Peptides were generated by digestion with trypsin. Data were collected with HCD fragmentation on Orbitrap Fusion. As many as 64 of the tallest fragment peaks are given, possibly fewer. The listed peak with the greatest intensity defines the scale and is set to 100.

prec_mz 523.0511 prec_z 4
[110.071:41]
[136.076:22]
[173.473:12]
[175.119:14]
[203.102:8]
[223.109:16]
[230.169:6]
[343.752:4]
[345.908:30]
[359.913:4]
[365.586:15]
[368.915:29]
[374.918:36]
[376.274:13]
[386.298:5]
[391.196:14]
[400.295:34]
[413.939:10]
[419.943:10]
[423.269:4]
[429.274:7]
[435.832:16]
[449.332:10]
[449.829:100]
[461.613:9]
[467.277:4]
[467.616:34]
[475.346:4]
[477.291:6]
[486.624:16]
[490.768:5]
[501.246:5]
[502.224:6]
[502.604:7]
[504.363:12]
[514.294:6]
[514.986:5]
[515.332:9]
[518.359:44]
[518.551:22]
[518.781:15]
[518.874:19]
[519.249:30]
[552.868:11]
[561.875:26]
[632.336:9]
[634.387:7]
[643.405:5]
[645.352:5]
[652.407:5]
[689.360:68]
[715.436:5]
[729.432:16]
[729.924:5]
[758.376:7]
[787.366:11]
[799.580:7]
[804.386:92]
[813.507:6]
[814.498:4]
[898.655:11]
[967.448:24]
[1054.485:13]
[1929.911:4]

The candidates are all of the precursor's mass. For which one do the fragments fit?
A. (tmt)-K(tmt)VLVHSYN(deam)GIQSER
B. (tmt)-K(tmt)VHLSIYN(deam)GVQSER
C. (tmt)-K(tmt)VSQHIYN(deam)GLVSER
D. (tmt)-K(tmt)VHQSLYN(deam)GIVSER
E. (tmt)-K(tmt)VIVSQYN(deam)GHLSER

Option A, (tmt)-K(tmt)VLVHSYN(deam)GIQSER.

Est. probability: 99%
Peak annotations:
110.071 imm H
136.076 imm Y
175.119 y1
230.169 cleaved tag
343.752 b2²⁺
345.908 b5³⁺
374.918 b6³⁺
391.196 y3
400.295 b3²⁺
429.274 b7³⁺
449.829 b4²⁺
467.616 b8³⁺
486.624 b9³⁺
501.246 y4-H2O
502.224 y4-NH3
518.359 b5²⁺
518.551 prec-H2O⁴⁺
519.249 y4
552.868 b6-H2O²⁺
561.875 b6²⁺
632.336 y5
643.405 b7²⁺
689.360 y6
729.432 b9²⁺
787.366 y7-NH3
799.580 b3
804.386 y7
898.655 b4
967.448 y8
1054.485 y9